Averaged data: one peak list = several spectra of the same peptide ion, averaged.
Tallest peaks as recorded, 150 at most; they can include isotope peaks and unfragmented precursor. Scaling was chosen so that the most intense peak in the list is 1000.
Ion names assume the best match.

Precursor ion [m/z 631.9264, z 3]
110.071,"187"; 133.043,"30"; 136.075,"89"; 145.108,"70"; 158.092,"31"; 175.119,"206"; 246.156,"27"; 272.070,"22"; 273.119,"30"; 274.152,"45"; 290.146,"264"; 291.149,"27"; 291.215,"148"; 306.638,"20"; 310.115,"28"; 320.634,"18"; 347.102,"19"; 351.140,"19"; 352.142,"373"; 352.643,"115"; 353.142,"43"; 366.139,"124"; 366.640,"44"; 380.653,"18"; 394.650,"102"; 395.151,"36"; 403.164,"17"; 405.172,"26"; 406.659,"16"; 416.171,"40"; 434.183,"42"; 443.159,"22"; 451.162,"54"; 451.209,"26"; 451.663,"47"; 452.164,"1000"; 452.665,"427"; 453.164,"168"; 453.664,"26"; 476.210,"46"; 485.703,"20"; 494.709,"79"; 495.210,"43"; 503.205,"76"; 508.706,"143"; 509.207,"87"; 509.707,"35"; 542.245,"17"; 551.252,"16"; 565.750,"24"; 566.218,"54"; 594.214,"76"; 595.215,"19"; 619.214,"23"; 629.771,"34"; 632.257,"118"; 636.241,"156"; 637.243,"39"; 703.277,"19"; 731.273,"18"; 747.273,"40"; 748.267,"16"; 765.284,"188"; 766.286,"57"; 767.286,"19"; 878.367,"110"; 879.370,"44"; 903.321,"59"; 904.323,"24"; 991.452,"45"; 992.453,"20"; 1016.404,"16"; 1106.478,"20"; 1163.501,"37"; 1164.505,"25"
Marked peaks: y1 (175.119), y2 (290.146), y3 (405.172), y4 (476.210), y5 (636.241), y6 (765.284), y7 (878.367), y8 (991.452), y9 (1106.478), y10 (1163.501), b1 (274.152), b2 (434.183), b3 (594.214), b4 (731.273), b4++ (366.139), b5++ (394.650), b6 (903.321), b6++ (452.164), b7 (1016.404), b7++ (508.706), b9++ (629.771), y1-NH3 (158.092), y2-NH3 (273.119), y5-NH3 (619.214), y5-NH3++ (310.115), y6-H2O (747.273), b2-H2O (416.171), b6-H2O++ (443.159), a1 (246.156), a3 (566.218), a4 (703.277), internal-C[Carbamidomethyl]AD (347.102), internal-LEC[Carbamidomethyl] (403.164), H immonium (110.071), C(cam) immonium (133.043), cleaved tag (145.108), y2 M+1 (291.149), b4++ M+1 (366.640), b5++ M+1 (395.151), b6++ M+1 (452.665), b6++ M+2 (453.164), b6++ M+3 (453.664), b7++ M+1 (509.207), b7++ M+2 (509.707), b3 M+1 (595.215), y5 M+1 (637.243), y6-H2O M+1 (748.267), y6 M+1 (766.286), y6 M+2 (767.286), y7 M+1 (879.370), b6 M+1 (904.323), y8 M+1 (992.453), y10 M+1 (1164.505)
Top candidate: [iTRAQ4plex]-EC[Carbamidomethyl]C[Carbamidomethyl]HGDLLEC[Carbamidomethyl]ADDR
Estimated probability: 0.99
Modifications: an iTRAQ 4-plex tag on the N-terminus, carbamidomethylation on C2, carbamidomethylation on C3 and carbamidomethylation on C10
Calculated monoisotopic mass: 1892.7573 Da

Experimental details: The sample material stems from Plasmodium falciparum. Frag. method: HCD.